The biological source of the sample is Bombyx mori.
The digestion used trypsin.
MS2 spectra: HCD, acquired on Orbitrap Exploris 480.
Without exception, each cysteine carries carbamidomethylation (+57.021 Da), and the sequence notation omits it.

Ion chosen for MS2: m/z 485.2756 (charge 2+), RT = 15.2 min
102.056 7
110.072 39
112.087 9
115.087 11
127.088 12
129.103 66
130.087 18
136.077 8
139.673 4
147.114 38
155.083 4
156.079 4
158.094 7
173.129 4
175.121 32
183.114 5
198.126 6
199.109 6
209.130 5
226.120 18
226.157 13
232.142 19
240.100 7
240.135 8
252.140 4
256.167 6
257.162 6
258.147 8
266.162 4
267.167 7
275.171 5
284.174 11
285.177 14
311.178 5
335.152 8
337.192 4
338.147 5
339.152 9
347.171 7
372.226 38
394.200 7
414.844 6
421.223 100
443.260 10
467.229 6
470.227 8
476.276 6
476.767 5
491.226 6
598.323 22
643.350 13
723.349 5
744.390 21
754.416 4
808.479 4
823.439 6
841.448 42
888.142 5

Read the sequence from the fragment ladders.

The 2+ precursor ion, m/z 485.2756, has neutral mass 968.537 Da.

The y ions, taken from the C-terminus, build up from water plus a proton (19.018):
y1 147.114: +128.096 = K
y2 275.171: +128.057 = Q
y3 372.226: +97.055 = P
y4 443.260: +71.034 = A
y6 643.350: +200.090 = a mass that would fit A + E
y7 744.390: +101.040 = T
y8 841.448: +97.058 = P
From the last y ion up to MH+: 128.10 = K

b series | from N-terminus | start H+ (1.007):
b2 226.157: +225.150 = a mass that would fit K + P
b? 598.323: +372.166 = perhaps W + W
b? 823.439: +225.116 = a mass that would fit P + Q
The last b ion falls 128.09 short of MH+ minus water, which corresponds to K

These steps get as far as KPT[200.090 Da]APQK, leaving the gaps open.

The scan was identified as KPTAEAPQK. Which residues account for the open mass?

200.090 = AE (calculated 200.080)
Peptide mass: 968.529 Da (calculated).

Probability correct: 99%
Assignments: 421.223: y8 2+, 129.103: y1-H2O, 841.448: y8, 372.226: y3, 147.114: y1, 598.323: b6, 744.390: y7, 226.120: PQ internal, 130.087: y1-NH3, 226.157: b2, 643.350: y6, 443.260: y4, 258.147: y2-NH3, 470.227: PTAEA internal, 102.056: Imm-E, 823.439: b8, 476.276: precursor-H2O 2+, 199.109: PT internal, 198.126: PQ-CO internal, 257.162: y2-H2O, 209.130: b2-NH3, 476.767: precursor-NH3 2+, 275.171: y2